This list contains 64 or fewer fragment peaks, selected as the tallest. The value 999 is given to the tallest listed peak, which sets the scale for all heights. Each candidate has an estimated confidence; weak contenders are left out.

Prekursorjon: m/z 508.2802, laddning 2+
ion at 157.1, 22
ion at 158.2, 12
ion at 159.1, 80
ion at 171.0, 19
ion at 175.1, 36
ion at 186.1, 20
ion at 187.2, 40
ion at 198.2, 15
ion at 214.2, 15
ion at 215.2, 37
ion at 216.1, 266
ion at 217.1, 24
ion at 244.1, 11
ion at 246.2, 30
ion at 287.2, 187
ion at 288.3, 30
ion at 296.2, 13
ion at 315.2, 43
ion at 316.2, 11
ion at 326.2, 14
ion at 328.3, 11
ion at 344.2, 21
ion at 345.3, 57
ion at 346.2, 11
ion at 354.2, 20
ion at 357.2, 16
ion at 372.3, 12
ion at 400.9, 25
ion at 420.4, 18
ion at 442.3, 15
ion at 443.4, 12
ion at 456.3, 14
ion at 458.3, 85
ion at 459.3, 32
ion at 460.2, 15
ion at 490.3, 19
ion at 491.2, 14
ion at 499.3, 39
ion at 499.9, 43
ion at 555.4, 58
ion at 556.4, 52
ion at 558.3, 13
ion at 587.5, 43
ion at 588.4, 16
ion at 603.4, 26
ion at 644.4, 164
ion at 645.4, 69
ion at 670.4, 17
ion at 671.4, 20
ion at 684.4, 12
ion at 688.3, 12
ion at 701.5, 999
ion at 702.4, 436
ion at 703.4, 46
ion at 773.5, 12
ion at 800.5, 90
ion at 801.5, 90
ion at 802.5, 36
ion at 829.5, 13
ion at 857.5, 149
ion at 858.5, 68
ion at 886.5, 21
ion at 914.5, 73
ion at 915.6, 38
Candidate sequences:
- TGGVGGEIVAR [very high]
Formula: C42H74N14O15
Theoretical neutral mass: 1014.5458 Da
Precursor mass error: +0.0 ppm
Bond coverage: 10 of 10
Peak assignments:
ion at 157.1, 22 y1-H2O
ion at 158.2, 12 none
ion at 159.1, 80 b2
ion at 171.0, 19 none
ion at 175.1, 36 y1
ion at 186.1, 20 none
ion at 187.2, 40 none
ion at 198.2, 15 none
ion at 214.2, 15 none
ion at 215.2, 37 none
ion at 216.1, 266 b3
ion at 217.1, 24 none
ion at 244.1, 11 none
ion at 246.2, 30 y2
ion at 287.2, 187 a4
ion at 288.3, 30 none
ion at 296.2, 13 none
ion at 315.2, 43 b4
ion at 316.2, 11 none
ion at 326.2, 14 none
ion at 328.3, 11 none
ion at 344.2, 21 a5
ion at 345.3, 57 y3
ion at 346.2, 11 none
ion at 354.2, 20 b5-H2O
ion at 357.2, 16 none
ion at 372.3, 12 none
ion at 400.9, 25 y8^2
ion at 420.4, 18 none
ion at 442.3, 15 none
ion at 443.4, 12 none
ion at 456.3, 14 none
ion at 458.3, 85 y4
ion at 459.3, 32 y4 isotope
ion at 460.2, 15 none
ion at 490.3, 19 none
ion at 491.2, 14 none
ion at 499.3, 39 none
ion at 499.9, 43 none
ion at 555.4, 58 none
ion at 556.4, 52 none
ion at 558.3, 13 none
ion at 587.5, 43 y5
ion at 588.4, 16 y5 isotope
ion at 603.4, 26 none
ion at 644.4, 164 y6
ion at 645.4, 69 y6 isotope
ion at 670.4, 17 none
ion at 671.4, 20 b8
ion at 684.4, 12 none
ion at 688.3, 12 none
ion at 701.5, 999 y7
ion at 702.4, 436 y7 isotope
ion at 703.4, 46 none
ion at 773.5, 12 none
ion at 800.5, 90 y8
ion at 801.5, 90 none
ion at 802.5, 36 none
ion at 829.5, 13 none
ion at 857.5, 149 y9
ion at 858.5, 68 y9 isotope
ion at 886.5, 21 none
ion at 914.5, 73 y10
ion at 915.6, 38 y10 isotope

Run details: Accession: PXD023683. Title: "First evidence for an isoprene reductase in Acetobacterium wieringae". The sample: organism: enrichment culture (Acetobacterium wieringae and Comamonas sp.); material: cells; medium: H2/bicarbonate minimal medium; treatment: isoprene; time: 10 days. Peptides were produced with trypsin as the protease. Which instrument and fragmentation? Orbitrap Fusion Lumos and HCD. Low-resolution MS/MS; allow 0.5 m/z on fragment masses.